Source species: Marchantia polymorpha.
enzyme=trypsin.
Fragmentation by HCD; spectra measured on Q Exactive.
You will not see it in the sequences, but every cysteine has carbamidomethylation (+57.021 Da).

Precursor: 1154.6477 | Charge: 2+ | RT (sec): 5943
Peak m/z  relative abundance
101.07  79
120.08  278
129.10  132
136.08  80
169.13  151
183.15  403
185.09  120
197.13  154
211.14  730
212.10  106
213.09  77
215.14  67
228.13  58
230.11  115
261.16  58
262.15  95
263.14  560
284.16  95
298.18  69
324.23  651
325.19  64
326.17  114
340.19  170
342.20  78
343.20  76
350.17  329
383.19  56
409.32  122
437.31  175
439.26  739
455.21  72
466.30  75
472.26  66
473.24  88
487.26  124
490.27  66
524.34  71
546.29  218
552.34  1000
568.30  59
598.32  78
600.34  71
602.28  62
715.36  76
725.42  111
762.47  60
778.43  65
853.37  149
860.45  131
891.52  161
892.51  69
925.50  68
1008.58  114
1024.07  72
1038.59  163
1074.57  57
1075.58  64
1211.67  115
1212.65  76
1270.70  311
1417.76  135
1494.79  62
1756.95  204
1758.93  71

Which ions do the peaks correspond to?
263.14	y(2)
350.17	y(3)
546.29	y(5)
860.45	y(8)
1270.70	y(12)
1417.76	y(13)
1756.95	y(16)
211.14	b(2)
324.23	b(3)
437.31	b(4)
552.34	b(5)
891.52	b(8)
1038.59	b(9)
183.15	a(2)
409.32	a(4)
524.34	a(5)
169.13	internal-PV-CO
185.09	internal-SP
197.13	internal-PV
213.09	internal-DP
215.14	internal-TI
284.16	internal-PVS
298.18	internal-PVT
326.17	internal-LDP
340.19	internal-PLE
342.20	internal-ILD
383.19	internal-ADPV
439.26	internal-PILD
455.21	internal-DPLE
473.24	internal-EFPV
487.26	internal-PLEF
120.08	F immonium

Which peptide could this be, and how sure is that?
LPILDPLEFPVTIKADPVSPF (prob. 0.99)

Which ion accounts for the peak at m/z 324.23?
m/z 324.23 corresponds to b(3), i.e. the first 3 residues (LPI), charge 1+.

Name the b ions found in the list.
b2, b3, b4, b5, b8 and b9.

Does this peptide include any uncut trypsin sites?
The count is 1, after K14.

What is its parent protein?
CBM20 domain-containing protein (AXG93_4295s1460, A0A176WC31), residues 130 to 150 (shared; other genes: 1).